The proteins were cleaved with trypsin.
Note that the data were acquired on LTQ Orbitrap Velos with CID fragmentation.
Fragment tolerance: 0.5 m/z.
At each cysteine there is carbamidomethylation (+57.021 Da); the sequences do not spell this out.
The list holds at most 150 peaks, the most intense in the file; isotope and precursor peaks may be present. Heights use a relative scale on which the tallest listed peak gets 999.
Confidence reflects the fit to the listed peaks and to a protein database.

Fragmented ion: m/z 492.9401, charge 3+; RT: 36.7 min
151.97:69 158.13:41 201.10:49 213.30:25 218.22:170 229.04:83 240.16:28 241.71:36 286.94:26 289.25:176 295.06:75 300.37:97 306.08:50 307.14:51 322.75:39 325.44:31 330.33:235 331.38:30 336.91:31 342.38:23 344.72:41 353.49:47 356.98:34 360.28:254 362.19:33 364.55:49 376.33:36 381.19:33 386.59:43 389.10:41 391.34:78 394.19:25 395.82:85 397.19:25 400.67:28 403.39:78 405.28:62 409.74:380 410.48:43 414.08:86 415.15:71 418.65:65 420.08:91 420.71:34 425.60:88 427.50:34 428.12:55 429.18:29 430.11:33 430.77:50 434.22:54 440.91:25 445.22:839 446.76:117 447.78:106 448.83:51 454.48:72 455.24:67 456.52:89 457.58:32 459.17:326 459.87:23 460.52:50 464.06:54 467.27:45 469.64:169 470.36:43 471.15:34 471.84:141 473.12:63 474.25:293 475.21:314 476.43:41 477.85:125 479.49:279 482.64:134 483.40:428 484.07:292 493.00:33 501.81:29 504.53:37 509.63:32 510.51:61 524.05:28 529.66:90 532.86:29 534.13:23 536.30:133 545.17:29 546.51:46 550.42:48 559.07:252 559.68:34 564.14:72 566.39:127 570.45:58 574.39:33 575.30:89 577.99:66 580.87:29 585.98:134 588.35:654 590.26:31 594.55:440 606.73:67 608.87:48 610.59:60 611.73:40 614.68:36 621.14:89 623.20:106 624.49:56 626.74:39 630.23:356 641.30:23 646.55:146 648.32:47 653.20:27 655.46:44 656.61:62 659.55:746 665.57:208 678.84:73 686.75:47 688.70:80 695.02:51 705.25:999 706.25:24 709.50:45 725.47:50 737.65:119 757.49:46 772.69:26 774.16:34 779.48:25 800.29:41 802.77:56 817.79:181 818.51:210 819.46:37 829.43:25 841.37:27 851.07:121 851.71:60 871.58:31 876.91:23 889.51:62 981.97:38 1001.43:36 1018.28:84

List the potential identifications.
IQTAAYGIAEVAAAK
Chance of being right: 0.99
Also possible: none in contention

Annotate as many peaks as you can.
- 218.22: y2
- 289.25: y3
- 330.33: y7++
- 360.28: y4
- 409.74: b8++
- 445.22: b9++
- 459.17: y5
- 585.98: b12-H2O++
- 588.35: y6
- 630.23: b13++
- 648.32: b6
- 659.55: y7
- 818.51: b8
- 819.46: b8 13C
- 829.43: y9
- 889.51: b9